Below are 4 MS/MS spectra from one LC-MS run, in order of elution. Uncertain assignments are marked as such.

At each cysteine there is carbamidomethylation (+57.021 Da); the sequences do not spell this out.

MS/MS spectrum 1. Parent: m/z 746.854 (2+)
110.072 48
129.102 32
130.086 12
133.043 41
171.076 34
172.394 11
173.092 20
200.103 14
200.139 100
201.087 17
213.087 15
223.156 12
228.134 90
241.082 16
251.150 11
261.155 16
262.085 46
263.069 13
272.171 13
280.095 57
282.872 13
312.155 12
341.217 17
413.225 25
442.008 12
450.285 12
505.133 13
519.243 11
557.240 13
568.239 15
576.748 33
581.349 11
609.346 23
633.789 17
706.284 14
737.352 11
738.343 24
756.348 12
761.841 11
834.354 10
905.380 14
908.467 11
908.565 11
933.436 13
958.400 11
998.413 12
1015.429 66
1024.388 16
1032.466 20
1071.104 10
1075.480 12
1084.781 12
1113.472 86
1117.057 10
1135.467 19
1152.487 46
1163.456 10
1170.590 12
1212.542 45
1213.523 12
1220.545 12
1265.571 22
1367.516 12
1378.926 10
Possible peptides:
* NIIHGSDSVESANK, carrying a sodium ion in place of a proton (+21.982 Da) at an undetermined site [40%]
Matched peaks: 110.072 is immonium H, 129.102 is y1-18, 130.086 is y1-17, 200.139 is a2, 228.134 is b2, 261.155 is y2, 341.217 is b3, 568.239 is y11-17^2+, 576.748 is y11^2+, 737.352 is b7, 738.343 is prec-17^2+, 756.348 is y7, 958.400 is y9, 1015.429 is y10, 1135.467 is y11-17, 1152.487 is y11, 1265.571 is y12

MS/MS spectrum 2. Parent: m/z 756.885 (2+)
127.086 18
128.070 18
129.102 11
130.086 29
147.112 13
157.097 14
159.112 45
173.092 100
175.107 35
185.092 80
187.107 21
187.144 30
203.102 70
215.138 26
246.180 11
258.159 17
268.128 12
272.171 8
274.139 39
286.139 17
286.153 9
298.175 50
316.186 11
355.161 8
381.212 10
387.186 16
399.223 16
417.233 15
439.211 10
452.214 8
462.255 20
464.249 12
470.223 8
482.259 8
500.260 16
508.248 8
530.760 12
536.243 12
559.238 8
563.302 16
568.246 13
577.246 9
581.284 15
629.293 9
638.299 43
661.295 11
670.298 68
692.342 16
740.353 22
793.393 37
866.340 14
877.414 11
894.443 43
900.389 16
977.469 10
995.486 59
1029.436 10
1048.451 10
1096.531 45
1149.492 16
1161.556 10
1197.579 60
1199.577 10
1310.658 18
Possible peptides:
* TTITTTTTETSEVK [75%]
Matched peaks: 129.102 is y1-18, 130.086 is y1-17, 147.112 is y1, 175.107 is a2, 185.092 is b2-18, 187.144 is TI-28 internal, 203.102 is b2, 215.138 is TI internal, 246.180 is y2, 298.175 is b3-18, 316.186 is b3, 399.223 is b4-18, 417.233 is b4, 439.211 is y8-17^2+, 462.255 is y4, 563.302 is y5, 692.342 is y6, 793.393 is y7, 877.414 is y8-17, 894.443 is y8, 977.469 is y9-18, 995.486 is y9, 1096.531 is y10, 1197.579 is y11, 1310.658 is y12

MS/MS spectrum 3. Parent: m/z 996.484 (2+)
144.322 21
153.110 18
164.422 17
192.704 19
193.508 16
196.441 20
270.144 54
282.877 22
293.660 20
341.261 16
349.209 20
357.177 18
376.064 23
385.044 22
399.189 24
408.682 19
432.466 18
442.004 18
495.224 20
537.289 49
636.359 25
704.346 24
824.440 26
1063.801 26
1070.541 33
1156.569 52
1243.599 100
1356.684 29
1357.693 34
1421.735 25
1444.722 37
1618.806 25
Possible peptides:
* SSLSSSSLSSSSASTVTSTTK [90%]
Cleavage: one end was not made by the enzyme
Matched peaks: 270.144 is b3-18, 349.209 is y3, 357.177 is b4-18, 537.289 is y5, 636.359 is y6, 824.440 is y8, 1156.569 is y12, 1243.599 is y13, 1356.684 is y14, 1357.693 is y14 iso1

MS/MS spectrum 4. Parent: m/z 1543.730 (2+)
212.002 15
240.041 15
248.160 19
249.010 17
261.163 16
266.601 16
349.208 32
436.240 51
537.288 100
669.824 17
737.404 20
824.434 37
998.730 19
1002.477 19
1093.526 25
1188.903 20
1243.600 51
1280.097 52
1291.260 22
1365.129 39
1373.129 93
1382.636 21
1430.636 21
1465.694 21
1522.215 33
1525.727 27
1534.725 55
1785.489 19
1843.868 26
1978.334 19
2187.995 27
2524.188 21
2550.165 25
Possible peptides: unidentified

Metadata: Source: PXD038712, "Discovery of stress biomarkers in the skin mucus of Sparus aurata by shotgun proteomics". The sample under study is from Sparus aurata. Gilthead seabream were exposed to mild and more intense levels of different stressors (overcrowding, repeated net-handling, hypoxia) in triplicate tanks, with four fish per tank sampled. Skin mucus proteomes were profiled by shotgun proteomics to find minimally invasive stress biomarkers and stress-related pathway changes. Sample conditions: material: skin mucus; treatment: hypoxia. Proteolysis was carried out with trypsin. The measurements were made on Q Exactive.